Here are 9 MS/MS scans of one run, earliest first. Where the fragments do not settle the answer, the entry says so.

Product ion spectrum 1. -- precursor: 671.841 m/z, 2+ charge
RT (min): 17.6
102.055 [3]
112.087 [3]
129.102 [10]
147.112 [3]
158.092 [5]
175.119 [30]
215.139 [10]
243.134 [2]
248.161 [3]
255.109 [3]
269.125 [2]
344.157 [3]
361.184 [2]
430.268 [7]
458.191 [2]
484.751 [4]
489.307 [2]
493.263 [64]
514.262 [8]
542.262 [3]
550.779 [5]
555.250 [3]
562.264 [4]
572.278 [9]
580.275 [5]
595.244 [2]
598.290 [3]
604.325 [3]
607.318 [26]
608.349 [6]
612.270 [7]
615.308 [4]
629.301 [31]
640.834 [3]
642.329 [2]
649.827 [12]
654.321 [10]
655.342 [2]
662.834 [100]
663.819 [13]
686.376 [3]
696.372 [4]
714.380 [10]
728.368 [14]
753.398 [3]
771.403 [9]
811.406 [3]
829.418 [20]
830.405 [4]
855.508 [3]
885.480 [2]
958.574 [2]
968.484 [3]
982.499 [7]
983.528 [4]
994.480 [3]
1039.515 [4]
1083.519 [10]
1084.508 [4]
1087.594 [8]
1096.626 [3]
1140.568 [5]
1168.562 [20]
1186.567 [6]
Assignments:
  175.119 y1 +R
  361.184 y3 +GE
  572.278 y5 +PN
  629.301 y6 +G
  728.368 y7 +V
  829.418 y8 +T
  493.263 y9++ +R
  550.779 y10++ +D
  607.318 y11++ +L
  243.134 b2 +EL
  514.262 b4 +DR
  615.308 b5 +T
  714.380 b6 +V
  771.403 b7 +G
  982.499 b9 +PN
  1039.515 b10 +G
  1168.562 b11 +E
  158.092 y1-NH3
  344.157 y3-NH3
  555.250 y5-NH3
  612.270 y6-NH3
  811.406 y8-H2O
  968.484 y9-NH3
  484.751 y9-NH3++
  1083.519 y10-NH3
  542.262 y10-NH3++
  598.290 b5-NH3
  696.372 b6-H2O
  102.055 a1
  215.139 a2
  1140.568 a11
  662.834 p-H2O++
  269.125 GPN internal
  112.087 immonium R-NH3
Call: ELDRTVGPNGER - 0.99
Chemical formula: C54H91N19O21

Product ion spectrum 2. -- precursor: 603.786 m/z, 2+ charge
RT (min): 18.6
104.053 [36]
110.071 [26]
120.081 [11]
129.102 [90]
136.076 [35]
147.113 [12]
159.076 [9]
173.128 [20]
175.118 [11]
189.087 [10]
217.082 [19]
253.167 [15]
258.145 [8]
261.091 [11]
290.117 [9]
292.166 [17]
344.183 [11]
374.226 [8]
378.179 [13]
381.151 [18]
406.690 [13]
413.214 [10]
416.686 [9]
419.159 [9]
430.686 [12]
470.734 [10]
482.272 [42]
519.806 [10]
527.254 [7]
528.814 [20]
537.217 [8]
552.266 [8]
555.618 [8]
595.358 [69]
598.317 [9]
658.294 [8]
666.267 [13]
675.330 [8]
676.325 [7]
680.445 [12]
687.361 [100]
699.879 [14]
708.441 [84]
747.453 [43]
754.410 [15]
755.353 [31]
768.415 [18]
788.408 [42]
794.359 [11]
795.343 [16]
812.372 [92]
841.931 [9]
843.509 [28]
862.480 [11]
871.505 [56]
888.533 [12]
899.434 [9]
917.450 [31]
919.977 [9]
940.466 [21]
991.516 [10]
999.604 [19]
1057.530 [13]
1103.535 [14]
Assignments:
  175.118 y1 +R
  687.361 y6
  344.183 y6++
  788.408 y7 +T
  917.450 y8 +E
  159.076 b2 +TG
  290.117 b3 +M
  419.159 b4 +E
  899.434 y8-H2O
  104.053 immonium M
Call: TGMETPAC[+71.0371]GLR - 0.70

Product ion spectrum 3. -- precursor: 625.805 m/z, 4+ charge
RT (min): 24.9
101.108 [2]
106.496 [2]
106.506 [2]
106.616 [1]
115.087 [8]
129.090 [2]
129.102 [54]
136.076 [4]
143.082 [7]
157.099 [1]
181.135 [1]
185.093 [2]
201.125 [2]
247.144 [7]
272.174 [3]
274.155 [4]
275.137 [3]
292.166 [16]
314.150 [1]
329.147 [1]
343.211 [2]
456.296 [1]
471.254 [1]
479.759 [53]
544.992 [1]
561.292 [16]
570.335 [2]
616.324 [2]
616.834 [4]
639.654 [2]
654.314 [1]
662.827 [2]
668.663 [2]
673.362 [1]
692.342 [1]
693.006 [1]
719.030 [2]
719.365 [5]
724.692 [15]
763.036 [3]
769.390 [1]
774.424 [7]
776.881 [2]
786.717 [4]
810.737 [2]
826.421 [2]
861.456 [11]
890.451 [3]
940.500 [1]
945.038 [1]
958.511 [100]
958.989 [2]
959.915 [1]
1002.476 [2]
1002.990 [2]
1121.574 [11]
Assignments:
  654.314 y5
  662.827 y11++
  719.365 y12++ +I
  776.881 y13++ +D
  826.421 y14++ +V
  890.451 y15++ +Q
  958.989 y16++ +H
  639.654 y16+++
  1002.476 y17++ +S
  668.663 y17+++
  692.342 y18+++ +A
  724.692 y19+++ +P
  763.036 y20+++ +D
  786.717 y21+++ +A
  143.082 b2 +AA
  329.147 b4 +AD
  1002.990 b20++
  115.087 a2
Call: AAADPASHQVDIALTRNDGTC[+71.0371]FR - 0.70

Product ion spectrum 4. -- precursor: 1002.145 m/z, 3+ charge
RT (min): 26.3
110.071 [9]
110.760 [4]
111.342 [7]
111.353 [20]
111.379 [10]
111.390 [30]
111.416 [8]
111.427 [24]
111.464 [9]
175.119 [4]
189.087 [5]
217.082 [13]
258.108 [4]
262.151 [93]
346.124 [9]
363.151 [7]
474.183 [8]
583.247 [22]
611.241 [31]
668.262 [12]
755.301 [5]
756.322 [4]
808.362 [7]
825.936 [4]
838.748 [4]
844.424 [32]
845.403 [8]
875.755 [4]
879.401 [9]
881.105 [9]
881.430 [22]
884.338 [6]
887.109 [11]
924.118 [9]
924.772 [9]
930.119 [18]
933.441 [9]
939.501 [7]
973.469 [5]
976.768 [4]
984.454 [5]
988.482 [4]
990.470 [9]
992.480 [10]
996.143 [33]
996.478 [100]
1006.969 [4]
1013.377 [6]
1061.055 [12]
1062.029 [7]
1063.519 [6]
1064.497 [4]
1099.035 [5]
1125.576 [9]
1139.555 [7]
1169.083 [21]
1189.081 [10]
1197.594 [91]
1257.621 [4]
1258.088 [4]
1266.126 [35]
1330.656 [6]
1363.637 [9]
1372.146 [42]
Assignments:
  175.119 y1 +R
  262.151 y2 +S
  808.362 y7
  879.401 y8 +A
  992.480 y9 +L
  1139.555 y10 +F
  825.936 y14++
  939.501 y17++ +GGI
  1061.055 y19++ +EN
  1125.576 y20++ +E
  1169.083 y21++ +S
  1197.594 y22++ +G
  1266.126 y23++ +H
  887.109 y24+++ +Q
  930.119 y25+++ +E
  217.082 b2 +SE
  346.124 b3 +E
  474.183 b4 +Q
  611.241 b5 +H
  668.262 b6 +G
  755.301 b7 +S
  884.338 b8 +E
  1013.377 b9 +E
  933.441 b17++
  1006.969 b18++ +F
  1063.519 b19++ +L
  1099.035 b20++ +A
  1258.088 b23++ +SC[+71.0371]G
  1372.146 b25++ +ID
  1189.081 y22-NH3++
  1257.621 y23-NH3++
  1363.637 b25-NH3++
  189.087 a2
  583.247 a5
  996.143 p-H2O+++
  996.478 p-NH3+++
  258.108 EQ internal
  110.071 immonium H
Call: SEEQHGSEENGGIRINKFLASC[+71.0371]GIDSR - 0.70

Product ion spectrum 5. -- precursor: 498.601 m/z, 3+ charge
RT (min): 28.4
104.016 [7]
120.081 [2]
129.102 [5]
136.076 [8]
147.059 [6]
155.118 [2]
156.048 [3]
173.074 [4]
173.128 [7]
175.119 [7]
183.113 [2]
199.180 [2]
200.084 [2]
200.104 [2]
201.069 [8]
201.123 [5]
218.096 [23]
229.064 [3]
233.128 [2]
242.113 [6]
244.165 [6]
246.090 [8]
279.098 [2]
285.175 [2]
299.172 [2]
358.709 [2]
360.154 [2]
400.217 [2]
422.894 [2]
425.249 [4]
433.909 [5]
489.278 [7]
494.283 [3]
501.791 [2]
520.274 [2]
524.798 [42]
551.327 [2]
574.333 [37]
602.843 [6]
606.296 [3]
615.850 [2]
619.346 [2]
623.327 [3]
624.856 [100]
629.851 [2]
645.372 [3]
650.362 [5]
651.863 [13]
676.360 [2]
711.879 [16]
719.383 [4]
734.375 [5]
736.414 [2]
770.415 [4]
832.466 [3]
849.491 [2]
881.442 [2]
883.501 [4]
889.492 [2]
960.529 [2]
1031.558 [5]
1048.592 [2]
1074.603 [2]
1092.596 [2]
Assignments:
  175.119 y1 +R
  494.283 y3 +YR
  623.327 y4 +E
  736.414 y5 +I
  849.491 y6 +L
  425.249 y6++
  489.278 y7++ +Q
  1048.592 y8 +A
  524.798 y8++
  574.333 y9++ +V
  624.856 y10++ +T
  711.879 y11++ +C[+71.0371]
  246.090 b2 +AC[+71.0371]
  606.296 y4-NH3
  719.383 y5-NH3
  832.466 y6-NH3
  960.529 y7-NH3
  1031.558 y8-NH3
  615.850 y10-H2O++
  218.096 a2
  173.128 TV-CO internal
  183.113 TV-H2O internal
  200.104 AQ internal
  201.123 TV internal
  299.172 VAQ internal
  400.217 TVAQ internal
  136.076 immonium Y
Call: AC[+71.0371]TVAQLIEYRR - 0.75

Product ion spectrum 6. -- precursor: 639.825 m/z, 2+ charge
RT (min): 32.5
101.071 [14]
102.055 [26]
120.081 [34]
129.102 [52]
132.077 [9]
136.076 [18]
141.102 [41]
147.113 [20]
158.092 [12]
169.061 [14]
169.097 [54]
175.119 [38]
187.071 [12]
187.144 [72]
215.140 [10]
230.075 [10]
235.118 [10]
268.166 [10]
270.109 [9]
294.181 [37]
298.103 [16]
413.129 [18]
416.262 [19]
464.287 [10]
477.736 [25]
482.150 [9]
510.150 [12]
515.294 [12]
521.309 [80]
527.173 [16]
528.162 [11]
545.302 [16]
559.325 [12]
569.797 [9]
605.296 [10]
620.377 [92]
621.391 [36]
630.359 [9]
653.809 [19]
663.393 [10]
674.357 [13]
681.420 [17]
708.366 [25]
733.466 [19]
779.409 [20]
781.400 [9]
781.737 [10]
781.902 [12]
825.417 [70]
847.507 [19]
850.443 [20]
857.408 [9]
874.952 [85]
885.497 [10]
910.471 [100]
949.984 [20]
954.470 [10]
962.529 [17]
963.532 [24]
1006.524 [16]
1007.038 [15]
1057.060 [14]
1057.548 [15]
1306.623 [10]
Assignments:
  147.113 y1 +K
  294.181 y2 +F
  464.287 y4 +GI
  521.309 y5 +G
  620.377 y6 +V
  733.466 y7 +I
  847.507 y8 +N
  962.529 y9 +D
  187.071 b2 +EG
  129.102 y1-H2O
  169.061 b2-H2O
  298.103 b3-H2O
  413.129 b4-H2O
  527.173 b5-H2O
  528.162 b5-NH3
  102.055 a1
  120.081 immonium F
  963.532 y9 isotope
Call: EGEDNIVGGIFK picked at isotope +1 - 0.99
Chemical formula: C56H88N14O20

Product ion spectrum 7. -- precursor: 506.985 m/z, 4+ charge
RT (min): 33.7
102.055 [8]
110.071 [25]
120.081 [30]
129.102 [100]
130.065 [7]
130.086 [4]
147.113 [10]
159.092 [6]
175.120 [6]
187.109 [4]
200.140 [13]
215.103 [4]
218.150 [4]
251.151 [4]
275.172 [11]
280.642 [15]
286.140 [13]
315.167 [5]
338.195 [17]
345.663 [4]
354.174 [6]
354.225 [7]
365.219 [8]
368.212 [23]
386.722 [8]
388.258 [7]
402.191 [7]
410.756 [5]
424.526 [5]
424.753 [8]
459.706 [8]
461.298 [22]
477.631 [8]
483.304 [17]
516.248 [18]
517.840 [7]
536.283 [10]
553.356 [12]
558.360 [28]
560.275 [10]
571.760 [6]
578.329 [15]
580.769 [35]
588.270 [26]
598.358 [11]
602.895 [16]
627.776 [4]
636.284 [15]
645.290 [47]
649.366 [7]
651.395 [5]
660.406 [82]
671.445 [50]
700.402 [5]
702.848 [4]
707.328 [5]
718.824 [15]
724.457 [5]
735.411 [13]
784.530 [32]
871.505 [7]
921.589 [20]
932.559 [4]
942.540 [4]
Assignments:
  175.120 y1 +R
  459.706 y7++
  516.248 y8++ +I
  580.769 y9++ +E
  645.290 y10++ +E
  718.824 y11++ +F
  402.191 b4
  588.270 b5 +W
  571.760 y9-H2O++
  636.284 y10-H2O++
  560.275 a5
  102.055 immonium E
  110.071 immonium H
  120.081 immonium F
  159.092 immonium W
Call: GRMGWFEEICRHSMER picked at isotope +1 - 0.90
Chemical formula: C85H130N28O24S3

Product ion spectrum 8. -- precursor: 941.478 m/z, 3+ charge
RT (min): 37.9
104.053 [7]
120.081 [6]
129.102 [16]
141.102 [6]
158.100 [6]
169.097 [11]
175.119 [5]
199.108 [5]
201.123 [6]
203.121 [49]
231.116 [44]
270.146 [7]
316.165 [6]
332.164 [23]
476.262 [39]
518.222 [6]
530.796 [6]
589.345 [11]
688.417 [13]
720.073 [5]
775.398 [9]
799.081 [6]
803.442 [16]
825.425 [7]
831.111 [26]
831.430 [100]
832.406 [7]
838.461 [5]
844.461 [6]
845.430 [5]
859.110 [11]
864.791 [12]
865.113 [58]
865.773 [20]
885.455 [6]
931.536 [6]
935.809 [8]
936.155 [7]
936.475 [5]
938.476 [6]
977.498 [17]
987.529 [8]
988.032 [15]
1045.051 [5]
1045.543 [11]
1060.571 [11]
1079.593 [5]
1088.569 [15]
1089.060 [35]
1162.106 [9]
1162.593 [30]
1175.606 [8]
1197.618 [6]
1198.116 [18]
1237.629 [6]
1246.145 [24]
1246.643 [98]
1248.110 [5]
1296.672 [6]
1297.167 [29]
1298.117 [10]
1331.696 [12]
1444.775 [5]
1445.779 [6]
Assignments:
  175.119 y1 +R
  476.262 y4 +PFG
  589.345 y5 +I
  688.417 y6 +V
  803.442 y7 +D
  931.536 y8 +K
  1060.571 y9 +E
  530.796 y9++
  1175.606 y10 +D
  1331.696 y12 +GV
  1444.775 y13 +L
  987.529 y17++
  1045.051 y18++ +D
  1088.569 y19++ +S
  1162.106 y20++ +F
  1197.618 y21++ +A
  1246.145 y22++ +P
  1296.672 y23++ +T
  231.116 b2 +MV
  332.164 b3 +T
  1237.629 y22-NH3++
  203.121 a2
  935.809 p-NH3+++
  270.146 TPA internal
  316.165 PAF internal
  518.222 PAFSD internal
  104.053 immonium M
  120.081 immonium F
  988.032 y17++ isotope
  1445.779 y13 isotope
Call: MVTPAFSDC[+71.0371]INKLGVDEKDVIPFGR - 0.70

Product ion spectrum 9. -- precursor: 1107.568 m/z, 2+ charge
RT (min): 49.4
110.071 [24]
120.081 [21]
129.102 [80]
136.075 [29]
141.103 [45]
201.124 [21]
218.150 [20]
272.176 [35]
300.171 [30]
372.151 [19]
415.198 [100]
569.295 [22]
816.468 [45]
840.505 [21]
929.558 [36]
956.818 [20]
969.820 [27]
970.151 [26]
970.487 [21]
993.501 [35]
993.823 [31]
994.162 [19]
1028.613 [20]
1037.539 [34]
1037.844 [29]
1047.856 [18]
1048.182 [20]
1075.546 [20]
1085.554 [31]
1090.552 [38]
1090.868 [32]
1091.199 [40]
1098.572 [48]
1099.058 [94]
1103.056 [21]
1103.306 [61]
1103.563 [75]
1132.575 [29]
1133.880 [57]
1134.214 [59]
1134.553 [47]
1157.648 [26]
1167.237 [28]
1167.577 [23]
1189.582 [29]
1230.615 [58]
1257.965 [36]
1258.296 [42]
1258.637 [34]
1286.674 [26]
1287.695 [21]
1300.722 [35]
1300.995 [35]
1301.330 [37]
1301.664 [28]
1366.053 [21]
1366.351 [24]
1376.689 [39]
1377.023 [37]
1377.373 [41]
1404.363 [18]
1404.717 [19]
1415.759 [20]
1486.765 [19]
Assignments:
  569.295 y5
  1301.664 y11
  372.151 b3 +QNE
  1286.674 b11
  129.102 y1-H2O
  1098.572 p-NH3++
  120.081 immonium F
  136.075 immonium Y
Call: QNELDKALINFMNITGTYK picked at isotope +1 - 0.45

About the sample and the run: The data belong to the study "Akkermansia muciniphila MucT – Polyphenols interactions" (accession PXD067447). Sample source (organism): Akkermansia muciniphila ATCC BAA-835. Recorded for this sample: strain: MucT (ATCC BAA-835); material: cells; medium: basal medium; treatment: vehicle control; time: 12 h. The peptides come from proteins digested with trypsin. Fragmentation by HCD; spectra measured on Orbitrap Exploris 480.